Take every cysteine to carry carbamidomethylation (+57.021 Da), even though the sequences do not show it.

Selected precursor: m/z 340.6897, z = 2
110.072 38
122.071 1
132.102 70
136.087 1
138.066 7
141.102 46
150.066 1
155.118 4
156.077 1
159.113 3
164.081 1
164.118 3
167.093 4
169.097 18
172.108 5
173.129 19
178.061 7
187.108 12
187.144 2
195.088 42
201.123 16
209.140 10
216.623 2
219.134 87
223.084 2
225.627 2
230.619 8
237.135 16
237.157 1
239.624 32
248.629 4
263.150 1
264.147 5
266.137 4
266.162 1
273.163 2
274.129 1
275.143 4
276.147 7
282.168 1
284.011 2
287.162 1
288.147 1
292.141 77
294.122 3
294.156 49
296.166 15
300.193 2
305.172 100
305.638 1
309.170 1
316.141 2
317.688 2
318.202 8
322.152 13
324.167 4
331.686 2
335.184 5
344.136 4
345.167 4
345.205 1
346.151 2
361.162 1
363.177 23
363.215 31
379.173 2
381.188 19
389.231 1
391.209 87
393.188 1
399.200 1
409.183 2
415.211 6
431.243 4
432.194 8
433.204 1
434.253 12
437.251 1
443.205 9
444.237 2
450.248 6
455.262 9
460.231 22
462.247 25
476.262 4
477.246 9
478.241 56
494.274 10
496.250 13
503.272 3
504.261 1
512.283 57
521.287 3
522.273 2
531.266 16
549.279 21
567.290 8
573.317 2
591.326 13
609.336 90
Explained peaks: 132.102 [y1 +L], 219.134 [y2 +S], 318.202 [y3 +V], 455.262 [y4 +H], 512.283 [y5 +G], 609.336 [y6 +P], 305.172 [y6++], 169.097 [b2 +AP], 363.177 [b4 +GH], 462.247 [b5 +V], 549.279 [b6 +S], 275.143 [b6++], 201.123 [y2-H2O], 300.193 [y3-H2O], 437.251 [y4-H2O], 494.274 [y5-H2O], 591.326 [y6-H2O], 296.166 [y6-H2O++], 345.167 [b4-H2O], 444.237 [b5-H2O], 531.266 [b6-H2O], 266.137 [b6-H2O++], 141.102 [a2], 335.184 [a4], 434.253 [a5], 521.287 [a6], 331.686 [precursor-H2O++], 159.113 [internal VS-CO], 167.093 [internal GH-CO], 187.108 [internal VS], 195.088 [internal GH], 209.140 [internal HV-CO], 237.135 [internal HV], 292.141 [internal PGH], 294.156 [internal GHV], 324.167 [internal HVS], 381.188 [internal GHVS], 391.209 [internal PGHV], 478.241 [internal PGHVS], 110.072 [H immonium]
Sequences that fit:
#1 APGHVSL	99%
Modifications: none | Formula: C30H49N9O9 | Monoisotopic mass: 679.3653 Da | Intensity explained: 79% | Cleavages seen: 6 of 6 | Taxon: Homo sapiens | Neutral mass: 679.365 Da | Residues whose order the peaks leave open: none

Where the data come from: Taxonomy: Homo sapiens. The experiment used HCD for fragmentation.